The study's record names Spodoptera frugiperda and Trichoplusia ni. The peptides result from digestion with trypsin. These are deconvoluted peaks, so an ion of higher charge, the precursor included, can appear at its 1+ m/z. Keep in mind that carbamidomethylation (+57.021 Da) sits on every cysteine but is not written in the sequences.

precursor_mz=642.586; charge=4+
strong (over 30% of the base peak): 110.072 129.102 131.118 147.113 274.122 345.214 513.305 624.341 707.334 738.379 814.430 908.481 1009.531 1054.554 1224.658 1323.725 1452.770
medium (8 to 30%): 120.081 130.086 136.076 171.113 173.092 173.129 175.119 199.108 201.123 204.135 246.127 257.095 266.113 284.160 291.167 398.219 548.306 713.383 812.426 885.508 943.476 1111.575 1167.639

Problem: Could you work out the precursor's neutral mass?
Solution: Multiplying (m/z − 1.00728) by 4 gives a neutral mass of 2566.315 Da.

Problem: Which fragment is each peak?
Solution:
mz,ion
147.113,y1 +K
345.214,y3 +PT
513.305,y5 +PA
713.383,y7 +AE
814.430,y8 +T
943.476,y9 +E
812.426,b7
1054.554,b9 +LE
1167.639,b10 +L
1224.658,b11 +G
1323.725,b12 +V
1452.770,b13 +E
129.102,y1-H2O
130.086,y1-NH3
624.341,y6-H2O
908.481,b8-NH3
171.113,int(LG)
173.092,int(AT)
173.129,int(SL-CO)
199.108,int(PT)
201.123,int(SL)

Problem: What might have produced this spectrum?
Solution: RKPDVESLELGVEATETAEPAPTK (prob. 0.99)

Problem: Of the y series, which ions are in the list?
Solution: y1, y3, y5, y7, y8 and y9.